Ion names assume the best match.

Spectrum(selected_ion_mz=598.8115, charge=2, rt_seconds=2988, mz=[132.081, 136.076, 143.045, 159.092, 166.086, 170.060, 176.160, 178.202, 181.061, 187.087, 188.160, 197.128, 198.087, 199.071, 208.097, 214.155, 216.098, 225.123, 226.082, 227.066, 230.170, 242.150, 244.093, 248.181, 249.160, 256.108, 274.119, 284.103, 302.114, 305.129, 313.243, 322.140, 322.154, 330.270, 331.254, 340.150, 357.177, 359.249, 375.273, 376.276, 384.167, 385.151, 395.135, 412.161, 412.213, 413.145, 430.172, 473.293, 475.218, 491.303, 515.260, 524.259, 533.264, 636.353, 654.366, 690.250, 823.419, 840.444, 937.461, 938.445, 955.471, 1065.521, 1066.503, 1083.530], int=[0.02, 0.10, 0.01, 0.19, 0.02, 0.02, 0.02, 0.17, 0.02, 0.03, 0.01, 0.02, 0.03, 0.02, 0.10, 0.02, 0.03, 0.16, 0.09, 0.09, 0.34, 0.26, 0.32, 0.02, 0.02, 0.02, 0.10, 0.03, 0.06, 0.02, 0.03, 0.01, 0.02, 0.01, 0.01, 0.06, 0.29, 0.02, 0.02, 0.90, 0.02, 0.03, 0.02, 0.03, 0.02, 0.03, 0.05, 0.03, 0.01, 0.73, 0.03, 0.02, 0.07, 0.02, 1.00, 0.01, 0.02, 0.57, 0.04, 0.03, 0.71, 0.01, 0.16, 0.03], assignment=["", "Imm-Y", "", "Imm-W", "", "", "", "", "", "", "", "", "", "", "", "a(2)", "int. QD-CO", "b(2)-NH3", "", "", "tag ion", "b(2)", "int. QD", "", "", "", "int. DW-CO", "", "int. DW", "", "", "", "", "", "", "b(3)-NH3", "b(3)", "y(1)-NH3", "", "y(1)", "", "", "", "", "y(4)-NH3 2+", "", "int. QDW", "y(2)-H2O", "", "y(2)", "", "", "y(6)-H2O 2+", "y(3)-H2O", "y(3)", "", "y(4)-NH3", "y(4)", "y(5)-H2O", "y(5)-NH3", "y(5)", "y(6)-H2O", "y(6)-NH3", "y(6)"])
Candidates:
1) IQDWYDK[TMT6plex] 99%
Chemical formula: C53[13C]4H82N11[15N]O16; Theoretical neutral mass: 1195.6076 Da; Mass error: +0.7 ppm; Matched intensity: 85%; Bonds covered: 6 of 6; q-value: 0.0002; From protein: Keratin, type I cytoskeletal 9 (KRT9, P35527); Neutral mass: 1195.608 Da; Order not fixed by the main ion series: none

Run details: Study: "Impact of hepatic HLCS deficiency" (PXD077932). The biological material was derived from Mus musculus. Sample conditions: run type: fraction series; material: liver; genotype: Hlcs floxed; time: 24 h fasted; tmt mix: eGFP-injected control and iCre-injected Hlcs liver knockout; fraction: 18. The sample was digested using trypsin. Recorded with HCD fragmentation (instrument: Orbitrap Fusion Lumos).